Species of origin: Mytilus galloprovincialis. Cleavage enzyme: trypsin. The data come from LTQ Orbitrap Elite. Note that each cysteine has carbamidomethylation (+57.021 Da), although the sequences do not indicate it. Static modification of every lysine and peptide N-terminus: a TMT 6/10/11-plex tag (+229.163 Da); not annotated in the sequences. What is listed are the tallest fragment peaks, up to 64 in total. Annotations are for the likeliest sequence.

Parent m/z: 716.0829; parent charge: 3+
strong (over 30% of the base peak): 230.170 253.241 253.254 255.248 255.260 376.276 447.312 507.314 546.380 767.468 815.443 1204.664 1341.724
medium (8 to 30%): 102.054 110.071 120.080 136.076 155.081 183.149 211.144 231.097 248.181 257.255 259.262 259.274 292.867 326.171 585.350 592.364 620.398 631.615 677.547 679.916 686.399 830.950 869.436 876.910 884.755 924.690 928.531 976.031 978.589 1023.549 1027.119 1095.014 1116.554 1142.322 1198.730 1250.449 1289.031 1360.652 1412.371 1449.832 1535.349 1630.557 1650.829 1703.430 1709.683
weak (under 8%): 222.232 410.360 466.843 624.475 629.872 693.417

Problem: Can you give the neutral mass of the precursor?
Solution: 2145.227 Da, i.e. (m/z − 1.00728) × 3.

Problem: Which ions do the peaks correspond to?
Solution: b5 (815.443); intact tag (230.170); y1 (376.276); y2 (507.314); y4 (767.468); y3 (620.398); b6 (928.531); imm F (120.080); b4 (686.399); b3 (585.350); imm E (102.054)

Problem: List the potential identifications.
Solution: QVQTEIPGSPIFIMK (prob. 0.99)